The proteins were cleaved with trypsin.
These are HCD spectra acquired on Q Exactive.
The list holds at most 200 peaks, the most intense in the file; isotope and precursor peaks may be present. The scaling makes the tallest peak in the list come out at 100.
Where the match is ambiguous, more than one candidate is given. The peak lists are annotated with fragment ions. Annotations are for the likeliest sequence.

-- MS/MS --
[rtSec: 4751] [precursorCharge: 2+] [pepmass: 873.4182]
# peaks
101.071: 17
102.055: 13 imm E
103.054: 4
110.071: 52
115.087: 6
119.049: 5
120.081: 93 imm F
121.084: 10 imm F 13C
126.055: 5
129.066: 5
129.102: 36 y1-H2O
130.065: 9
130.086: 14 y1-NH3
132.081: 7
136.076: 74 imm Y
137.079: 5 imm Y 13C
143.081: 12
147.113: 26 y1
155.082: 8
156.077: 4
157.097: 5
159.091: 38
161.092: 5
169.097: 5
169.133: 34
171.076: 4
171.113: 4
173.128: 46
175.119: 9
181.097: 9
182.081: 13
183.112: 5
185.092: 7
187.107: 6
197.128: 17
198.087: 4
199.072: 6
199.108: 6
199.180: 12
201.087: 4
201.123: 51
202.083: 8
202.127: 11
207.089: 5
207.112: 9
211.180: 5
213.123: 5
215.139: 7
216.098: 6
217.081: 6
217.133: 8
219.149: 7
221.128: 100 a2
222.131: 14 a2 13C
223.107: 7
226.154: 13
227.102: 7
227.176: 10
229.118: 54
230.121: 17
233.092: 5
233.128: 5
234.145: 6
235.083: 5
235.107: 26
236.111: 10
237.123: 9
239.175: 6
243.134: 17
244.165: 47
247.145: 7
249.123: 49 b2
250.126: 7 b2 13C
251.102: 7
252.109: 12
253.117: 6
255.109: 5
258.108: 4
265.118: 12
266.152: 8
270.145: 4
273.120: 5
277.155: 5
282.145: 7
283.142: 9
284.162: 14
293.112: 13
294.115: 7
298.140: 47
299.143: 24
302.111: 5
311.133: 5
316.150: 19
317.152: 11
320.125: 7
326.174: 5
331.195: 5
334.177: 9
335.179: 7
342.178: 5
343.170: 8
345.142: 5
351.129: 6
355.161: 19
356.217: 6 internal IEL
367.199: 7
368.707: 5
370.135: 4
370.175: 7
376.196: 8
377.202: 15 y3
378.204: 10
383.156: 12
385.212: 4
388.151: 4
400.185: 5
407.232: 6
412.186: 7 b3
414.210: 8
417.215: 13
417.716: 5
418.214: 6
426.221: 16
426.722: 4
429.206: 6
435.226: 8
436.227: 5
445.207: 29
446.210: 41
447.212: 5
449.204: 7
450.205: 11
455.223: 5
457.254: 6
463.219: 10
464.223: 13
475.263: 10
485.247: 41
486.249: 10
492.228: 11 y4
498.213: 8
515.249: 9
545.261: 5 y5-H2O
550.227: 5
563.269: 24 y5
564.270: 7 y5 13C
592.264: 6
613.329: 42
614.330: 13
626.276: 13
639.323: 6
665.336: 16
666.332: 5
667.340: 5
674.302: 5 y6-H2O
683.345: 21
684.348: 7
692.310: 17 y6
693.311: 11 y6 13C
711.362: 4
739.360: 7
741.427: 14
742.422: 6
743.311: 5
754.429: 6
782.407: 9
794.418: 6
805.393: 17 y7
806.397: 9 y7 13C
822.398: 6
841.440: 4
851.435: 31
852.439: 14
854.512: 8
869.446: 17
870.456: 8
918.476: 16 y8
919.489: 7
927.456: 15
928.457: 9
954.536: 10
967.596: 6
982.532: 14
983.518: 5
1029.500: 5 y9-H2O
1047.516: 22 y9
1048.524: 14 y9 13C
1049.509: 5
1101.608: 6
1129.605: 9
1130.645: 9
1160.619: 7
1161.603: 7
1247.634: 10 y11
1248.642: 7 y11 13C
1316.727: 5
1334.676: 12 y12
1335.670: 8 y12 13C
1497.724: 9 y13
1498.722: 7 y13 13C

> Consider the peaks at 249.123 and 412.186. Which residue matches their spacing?
A residue mass of 163.063, that of tyrosine (Y), matches the observed gap of 163.063.

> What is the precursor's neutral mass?
1744.822 Da [(m/z − 1.00728) × 2].

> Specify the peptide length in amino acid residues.
Number of residues: 15.

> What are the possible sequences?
{"TFYSSIELLEADTEK": 0.90}

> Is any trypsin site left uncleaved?
The peptide contains none.

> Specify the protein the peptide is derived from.
Nuclear nucleic acid-binding protein C1D (Rrp47, Q9VXL4), residues 34 to 48.